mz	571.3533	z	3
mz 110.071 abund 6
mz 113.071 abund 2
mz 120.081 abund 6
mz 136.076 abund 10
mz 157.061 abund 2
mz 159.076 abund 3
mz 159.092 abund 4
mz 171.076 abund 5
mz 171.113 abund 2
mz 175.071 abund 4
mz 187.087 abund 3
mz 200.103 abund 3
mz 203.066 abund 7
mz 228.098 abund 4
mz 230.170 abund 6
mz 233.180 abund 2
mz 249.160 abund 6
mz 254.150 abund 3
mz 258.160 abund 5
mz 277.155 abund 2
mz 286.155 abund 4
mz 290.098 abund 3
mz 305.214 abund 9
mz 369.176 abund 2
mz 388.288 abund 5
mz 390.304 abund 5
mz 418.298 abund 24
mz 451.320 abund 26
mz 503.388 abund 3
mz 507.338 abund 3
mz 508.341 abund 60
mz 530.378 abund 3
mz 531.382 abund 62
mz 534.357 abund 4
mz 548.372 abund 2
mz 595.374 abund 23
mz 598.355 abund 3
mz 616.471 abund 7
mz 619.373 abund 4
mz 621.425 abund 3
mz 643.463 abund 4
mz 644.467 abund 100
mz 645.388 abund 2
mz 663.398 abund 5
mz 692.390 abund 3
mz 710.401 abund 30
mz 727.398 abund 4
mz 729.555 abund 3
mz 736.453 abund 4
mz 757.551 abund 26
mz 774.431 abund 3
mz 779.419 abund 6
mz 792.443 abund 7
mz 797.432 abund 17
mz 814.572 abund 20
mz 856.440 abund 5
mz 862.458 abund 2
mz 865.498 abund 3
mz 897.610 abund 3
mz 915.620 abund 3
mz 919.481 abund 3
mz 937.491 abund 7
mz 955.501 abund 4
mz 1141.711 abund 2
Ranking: {"[TMTpro]-LLLLGTSN[Deamidated]SGK[TMTpro]": "very strong"}
Modified residues: a TMTpro tag on the N-terminus, deamidation on N8 and a TMTpro tag on K11
Chemical formula: C64[13C]14H136N14[15N]4O23
Explained intensity: 76%
Bond coverage: 10 of 10
Neutral mass: 1711.038 Da
Order not fixed by the main ion series: none
Fragment assignments: y1+ 451.320, y2+ 508.341, y3+ 595.374, y4+ 710.401, y5+ 797.432, y7+ 955.501, b1+ 418.298, b2+ 531.382, b3+ 644.467, b4+ 757.551, b5+ 814.572, b6+ 915.620, y4-H2O+ 692.390, y5-H2O+ 779.419, y7-H2O+ 937.491, b6-H2O+ 897.610, a1+ 390.304, a2+ 503.388, a3+ 616.471, a4+ 729.555, int GT 159.076, int LG 171.113, int SN[Deamidated]-CO 175.071, int SN[Deamidated] 203.066, int SN[Deamidated]S 290.098, whole tag 305.214

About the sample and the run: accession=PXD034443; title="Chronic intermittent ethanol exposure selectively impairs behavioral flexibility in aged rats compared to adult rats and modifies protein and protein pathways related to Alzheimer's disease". The sample comes from Rattus norvegicus. The sample: material: hippocampus; time: young adult (8 weeks old at start); tmt mix: ethanol gavage and water gavage rats; fraction: 21. Protein cleavage by trypsin. Mass spectrometer used: Q Exactive HF.